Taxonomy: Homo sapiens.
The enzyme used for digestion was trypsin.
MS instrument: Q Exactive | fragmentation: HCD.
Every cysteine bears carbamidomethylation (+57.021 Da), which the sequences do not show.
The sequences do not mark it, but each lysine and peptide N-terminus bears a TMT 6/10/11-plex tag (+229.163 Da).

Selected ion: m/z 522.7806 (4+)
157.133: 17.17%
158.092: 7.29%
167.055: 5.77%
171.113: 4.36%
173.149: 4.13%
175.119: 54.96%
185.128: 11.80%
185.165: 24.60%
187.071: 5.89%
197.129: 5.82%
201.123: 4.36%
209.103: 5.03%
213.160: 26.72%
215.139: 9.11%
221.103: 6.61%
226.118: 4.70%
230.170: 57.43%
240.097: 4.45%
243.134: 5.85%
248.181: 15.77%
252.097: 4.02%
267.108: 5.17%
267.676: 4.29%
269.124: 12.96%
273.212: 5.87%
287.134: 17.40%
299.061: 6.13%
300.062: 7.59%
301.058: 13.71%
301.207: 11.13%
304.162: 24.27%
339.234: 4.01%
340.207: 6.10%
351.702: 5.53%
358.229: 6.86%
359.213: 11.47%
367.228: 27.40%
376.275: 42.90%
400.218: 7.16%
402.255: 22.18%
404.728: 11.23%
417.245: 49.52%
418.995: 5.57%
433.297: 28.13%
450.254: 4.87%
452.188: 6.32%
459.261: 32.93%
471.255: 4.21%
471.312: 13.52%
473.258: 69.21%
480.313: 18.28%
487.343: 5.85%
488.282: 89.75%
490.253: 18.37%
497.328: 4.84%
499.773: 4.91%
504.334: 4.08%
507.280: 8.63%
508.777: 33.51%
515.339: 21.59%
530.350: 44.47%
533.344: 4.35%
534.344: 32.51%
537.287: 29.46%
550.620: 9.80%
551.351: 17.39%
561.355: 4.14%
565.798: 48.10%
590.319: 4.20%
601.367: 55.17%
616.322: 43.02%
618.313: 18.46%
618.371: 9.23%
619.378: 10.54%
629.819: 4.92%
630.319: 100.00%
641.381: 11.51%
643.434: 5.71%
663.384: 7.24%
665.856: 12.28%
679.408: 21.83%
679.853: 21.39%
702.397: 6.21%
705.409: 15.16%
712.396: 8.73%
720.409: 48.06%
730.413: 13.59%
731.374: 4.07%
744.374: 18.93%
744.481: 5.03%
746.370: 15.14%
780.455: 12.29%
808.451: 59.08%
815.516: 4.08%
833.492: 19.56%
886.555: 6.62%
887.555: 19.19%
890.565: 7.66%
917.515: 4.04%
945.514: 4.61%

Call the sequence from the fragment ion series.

Precursor neutral mass is 2087.093 Da (m/z 522.7806, charge state 4+).

Starting from water plus a proton (19.018), the y series reads from the C-terminus:
y1 175.119: +156.101 = R
y2 304.162: +129.043 = E
y3 417.245: +113.083 = L/I
y4 488.282: +71.037 = A
y5 601.367: +113.085 = L/I
y6 730.413: +129.046 = E
Remainder from the last y ion to MH+: 1357.69 = an unassigned stretch

b series, N-terminal residue first, counted from a proton (1.007):
b1 367.228: +366.221 = H with the terminal +229.16
b2 480.313: +113.085 = L/I
b3 551.351: +71.038 = A
b4 679.408: +128.057 = Q
b5 808.451: +129.043 = E
b6 945.514: +137.063 = H

The complement of y 730.413 lies 413.18 from b 945.514: an unassigned stretch

Partial sequence: HLAQEH{413.18}ELALER. Any L could be I.

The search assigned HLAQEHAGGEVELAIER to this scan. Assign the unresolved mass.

AGGEV accounts for the 413.18 gap (calc. 413.191).
The peptide's calculated mass is 2087.096 Da.

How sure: almost certain, 99%
Peaks accounted for: 157.133 -> internal LA-CO; 158.092 -> y1-NH3; 175.119 -> y1; 185.128 -> internal LA; 187.071 -> internal GE; 209.103 -> internal HA; 215.139 -> internal EL-CO; 230.170 -> intact tag; 243.134 -> internal EL; 267.108 -> internal EH; 287.134 -> y2-NH3; 304.162 -> y2; 339.234 -> a1; 340.207 -> b4^2; 367.228 -> b1; 400.218 -> y3-NH3; 404.728 -> b5^2; 417.245 -> y3; 471.255 -> y4-NH3; 473.258 -> b6^2; 480.313 -> b2; 488.282 -> y4; 499.773 -> b7-H2O^2; 508.777 -> b7^2; 533.344 -> b3-H2O; 537.287 -> b8^2; 551.351 -> b3; 565.798 -> b9^2; 601.367 -> y5; 630.319 -> b10^2; 679.408 -> b4; 679.853 -> b11^2; 712.396 -> y6-H2O; 730.413 -> y6; 744.374 -> b12^2; 780.455 -> a5; 808.451 -> b5; 917.515 -> a6; 945.514 -> b6
Probable co-eluting peptide: EMQQLSGGQK, charge 3, m/z 521.96; its peaks: 376.275 -> y1; 490.253 -> b2; 504.334 -> y2; 561.355 -> y3; 618.313 -> b3; 705.409 -> y5; 746.370 -> b4